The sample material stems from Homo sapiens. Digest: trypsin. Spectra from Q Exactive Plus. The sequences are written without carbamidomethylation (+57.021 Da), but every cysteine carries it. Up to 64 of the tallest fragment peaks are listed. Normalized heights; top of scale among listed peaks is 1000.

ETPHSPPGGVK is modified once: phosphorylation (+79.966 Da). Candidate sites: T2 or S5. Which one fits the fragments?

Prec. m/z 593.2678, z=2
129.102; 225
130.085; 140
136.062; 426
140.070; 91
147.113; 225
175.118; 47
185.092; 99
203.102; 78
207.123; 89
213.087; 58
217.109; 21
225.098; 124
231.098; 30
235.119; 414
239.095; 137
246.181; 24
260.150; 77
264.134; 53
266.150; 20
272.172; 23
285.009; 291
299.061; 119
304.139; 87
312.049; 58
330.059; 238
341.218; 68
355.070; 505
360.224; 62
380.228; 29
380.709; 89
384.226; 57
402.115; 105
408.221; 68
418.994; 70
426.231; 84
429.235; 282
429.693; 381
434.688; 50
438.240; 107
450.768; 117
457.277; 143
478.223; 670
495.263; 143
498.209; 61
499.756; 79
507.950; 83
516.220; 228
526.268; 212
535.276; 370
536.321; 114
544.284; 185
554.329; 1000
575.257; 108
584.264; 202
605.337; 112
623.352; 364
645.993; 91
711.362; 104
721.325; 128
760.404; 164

The ions y8^2 at 429.693, y9^2 at 478.223 and y7 at 721.325 fit S5 and not T2. ETPHS[Phospho]PPGGVK, with S5 as the site.

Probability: 99%
Assigned peaks:
- y6, 554.33
- y9^2, 478.22
- internal PH, 235.12
- y8^2, 429.69
- y7-98, 623.35
- y9-98^2, 429.24
- y1, 147.11
- y1-18, 129.10
- prec-18^2, 584.26
- prec-98^2, 544.28
- y8-98, 760.40
- y5, 457.28
- y1-17, 130.09
- y7, 721.33
- internal PHS[Phospho], 402.12
- internal PH-28, 207.12
- y8-98^2, 380.71
- a2, 203.10
- internal PPGGV, 408.22
- y4, 360.22
- b2-18, 213.09
- b2, 231.10
- y2, 246.18